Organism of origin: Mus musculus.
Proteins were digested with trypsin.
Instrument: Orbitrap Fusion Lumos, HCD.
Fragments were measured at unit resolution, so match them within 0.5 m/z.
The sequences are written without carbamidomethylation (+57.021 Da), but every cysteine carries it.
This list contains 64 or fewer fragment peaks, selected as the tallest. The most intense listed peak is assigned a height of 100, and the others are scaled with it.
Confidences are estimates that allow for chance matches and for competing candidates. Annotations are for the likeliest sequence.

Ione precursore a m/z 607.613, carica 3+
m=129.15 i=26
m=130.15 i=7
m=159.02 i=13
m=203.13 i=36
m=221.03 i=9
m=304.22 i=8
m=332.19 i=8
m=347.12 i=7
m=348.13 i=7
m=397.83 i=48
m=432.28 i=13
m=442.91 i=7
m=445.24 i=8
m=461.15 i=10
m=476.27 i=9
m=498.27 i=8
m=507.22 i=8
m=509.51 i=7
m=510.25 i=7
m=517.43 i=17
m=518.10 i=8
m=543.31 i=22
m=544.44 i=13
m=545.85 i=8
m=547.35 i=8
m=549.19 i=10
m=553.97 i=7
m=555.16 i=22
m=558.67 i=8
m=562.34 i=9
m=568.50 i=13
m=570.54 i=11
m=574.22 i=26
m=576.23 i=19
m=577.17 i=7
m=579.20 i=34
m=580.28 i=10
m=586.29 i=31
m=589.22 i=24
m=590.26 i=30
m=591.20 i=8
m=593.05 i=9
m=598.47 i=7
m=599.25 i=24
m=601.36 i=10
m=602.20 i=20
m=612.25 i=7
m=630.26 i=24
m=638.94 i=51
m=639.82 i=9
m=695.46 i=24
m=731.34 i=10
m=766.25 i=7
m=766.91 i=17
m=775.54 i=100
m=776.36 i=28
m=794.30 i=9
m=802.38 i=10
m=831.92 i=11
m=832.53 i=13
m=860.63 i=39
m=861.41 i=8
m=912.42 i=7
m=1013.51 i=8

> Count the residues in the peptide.
Residues: 16.

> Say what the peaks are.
[(129.15, "y1-H2O+"), (159.02, "b2+"), (397.83, "y7++"), (432.28, "b4+"), (555.16, "y14+++"), (570.54, "y10++"), (574.22, "y15+++"), (579.20, "y5+"), (580.28, "y5+ isotope"), (638.94, "y11++"), (695.46, "y12++"), (766.25, "y13-H2O++"), (775.54, "y13++"), (794.30, "y7+"), (831.92, "y14++"), (860.63, "y15++"), (912.42, "b8+")]

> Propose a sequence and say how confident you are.
1. TGICIHETDSKGNCTK, very high, 99%